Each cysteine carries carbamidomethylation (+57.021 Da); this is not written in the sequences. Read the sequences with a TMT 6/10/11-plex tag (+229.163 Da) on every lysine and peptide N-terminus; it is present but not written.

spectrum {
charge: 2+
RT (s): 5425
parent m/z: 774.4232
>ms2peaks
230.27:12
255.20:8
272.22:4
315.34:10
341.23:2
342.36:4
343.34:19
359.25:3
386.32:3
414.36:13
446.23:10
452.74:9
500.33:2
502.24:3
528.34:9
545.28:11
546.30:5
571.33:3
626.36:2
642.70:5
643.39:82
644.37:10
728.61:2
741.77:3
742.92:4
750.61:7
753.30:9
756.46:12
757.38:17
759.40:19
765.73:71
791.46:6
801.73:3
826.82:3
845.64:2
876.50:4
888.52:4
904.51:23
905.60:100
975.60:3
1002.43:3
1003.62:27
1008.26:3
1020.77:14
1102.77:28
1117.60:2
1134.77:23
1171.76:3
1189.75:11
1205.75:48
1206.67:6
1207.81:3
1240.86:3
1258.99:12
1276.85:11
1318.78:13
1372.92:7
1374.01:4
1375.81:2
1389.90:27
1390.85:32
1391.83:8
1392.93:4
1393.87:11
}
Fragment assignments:
y2+ +PR: 272.22
y3+ +S: 359.25
y4+ +S: 446.23
y5+ +V: 545.28
y7+ +FV: 791.46
y8+ +N: 905.60
y9+ +D: 1020.77
y10+ +N: 1134.77
y11+ +A: 1205.75
b1+ +L: 343.34
b2+ +A: 414.36
b3+ +N: 528.34
b4+ +D: 643.39
b5+ +N: 757.38
b6+ +F: 904.51
b7+ +V: 1003.62
b8+ +V: 1102.77
b9+ +S: 1189.75
b10+ +S: 1276.85
y2-NH3+: 255.20
y3-H2O+: 341.23
y3-NH3+: 342.36
y8-NH3+: 888.52
y10-NH3+: 1117.60
b9-H2O+: 1171.76
a1+: 315.34
a2+: 386.32
a3+: 500.33
a6+: 876.50
a7+: 975.60
prec-H2O++: 765.73
y5+ 13C: 546.30
y11+ 13C: 1206.67
Likeliest peptide: LANDNFVVSSPR, almost certain, 99%
Modified residues: only the fixed ones
Elemental formula: C65[13C]4H111N18[15N]O21
Theoretical neutral mass: 1546.8306 Da
Precursor error: +0.8 ppm

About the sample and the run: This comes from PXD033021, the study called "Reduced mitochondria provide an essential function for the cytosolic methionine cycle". Species of origin: Paratrimastix pyriformis. Recorded for this sample: material: cells; tmt channels: differential centrifugation subcellular fractions (LOPIT). The sample was digested using trypsin. Which instrument and fragmentation? Orbitrap Fusion and CID. The fragment scans are low resolution (about ±0.5 m/z).